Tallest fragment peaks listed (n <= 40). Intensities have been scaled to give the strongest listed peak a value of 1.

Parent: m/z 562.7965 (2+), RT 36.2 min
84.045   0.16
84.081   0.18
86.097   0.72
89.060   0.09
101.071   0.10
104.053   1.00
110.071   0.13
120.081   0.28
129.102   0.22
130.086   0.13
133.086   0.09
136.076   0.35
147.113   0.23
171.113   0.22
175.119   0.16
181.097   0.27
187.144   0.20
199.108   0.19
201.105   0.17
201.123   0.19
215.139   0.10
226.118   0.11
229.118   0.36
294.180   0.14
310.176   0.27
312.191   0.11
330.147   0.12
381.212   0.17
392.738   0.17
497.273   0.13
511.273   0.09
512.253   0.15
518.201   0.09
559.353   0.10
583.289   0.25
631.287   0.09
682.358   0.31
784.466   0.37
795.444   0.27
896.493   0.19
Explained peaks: {"imm M": 104.05, "imm L/I": 86.10, "imm Y": 136.08, "y6": 682.36, "y2": 310.18, "internal PT-18": 181.10, "y7": 795.44, "y5": 583.29, "y1": 147.11, "y1-18": 129.10, "internal VA": 171.11, "internal TL-28": 187.14, "y8": 896.49, "internal PT": 199.11, "imm K-17": 84.08, "a2": 201.11, "y3": 381.21, "y4": 512.25, "internal PTL-18": 294.18, "y9^2": 497.27, "y1-17": 130.09, "b3": 330.15, "internal PTL": 312.19, "internal TL": 215.14}
Suggested sequence: MPTLVAMAYK [99%]
Modifications: none | Formula: C51H85N11O13S2 | Monoisotopic mass: 1123.5770 Da | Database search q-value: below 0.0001 | Neutral mass: 1123.578 Da | Order not fixed by the main ion series: none

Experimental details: Protease: trypsin. Measurements were performed with Q Exactive as the instrument.